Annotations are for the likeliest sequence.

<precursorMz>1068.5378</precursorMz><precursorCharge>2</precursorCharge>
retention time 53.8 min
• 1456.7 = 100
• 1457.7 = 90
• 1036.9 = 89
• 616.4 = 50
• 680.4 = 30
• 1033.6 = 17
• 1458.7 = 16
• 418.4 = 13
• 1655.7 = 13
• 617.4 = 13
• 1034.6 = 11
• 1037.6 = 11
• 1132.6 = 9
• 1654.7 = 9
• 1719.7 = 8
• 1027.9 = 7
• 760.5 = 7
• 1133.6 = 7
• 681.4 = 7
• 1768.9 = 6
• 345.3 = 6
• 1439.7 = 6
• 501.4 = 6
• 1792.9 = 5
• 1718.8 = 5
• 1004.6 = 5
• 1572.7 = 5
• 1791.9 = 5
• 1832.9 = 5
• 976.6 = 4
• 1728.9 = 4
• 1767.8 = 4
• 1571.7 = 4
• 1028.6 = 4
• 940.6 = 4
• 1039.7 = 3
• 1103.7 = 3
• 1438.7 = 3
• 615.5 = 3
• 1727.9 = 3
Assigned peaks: 345.3 -> y3, 418.4 -> b1, 680.4 -> b3, 681.4 -> b3 M+1, 760.5 -> y6, 1004.6 -> b6, 1033.6 -> y9, 1034.6 -> y9 M+1, 1103.7 -> b7, 1132.6 -> y10, 1133.6 -> y10 M+1, 1438.7 -> y13-H2O, 1439.7 -> y13-NH3, 1456.7 -> y13, 1457.7 -> y13 M+1, 1571.7 -> y14, 1718.8 -> y15, 1791.9 -> b13, 1792.9 -> b13 M+1
Candidate peptides:
  [iTRAQ8plex]-IM[Oxidation]DPNIVGSEHYDVAR (99%)
Mods: an iTRAQ 8-plex tag on the N-terminus and oxidation on M2 | Precursor mass error: -0.6 ppm | Share of listed intensity explained: 56% | Backbone bonds with an ion: 7 of 15 | Order not fixed by the main ion series: P4-I6, G8-E10, H11-D13, V14-R16

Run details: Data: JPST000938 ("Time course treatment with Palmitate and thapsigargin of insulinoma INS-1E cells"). Derived from Rattus rattus. Sample conditions: material: INS-1E insulinoma cells; strain: INS-1E. Proteolysis: trypsin. Peptides were fragmented with CID and the spectra were recorded on LTQ Orbitrap Velos. Expect fragment mass errors of up to 0.5 m/z.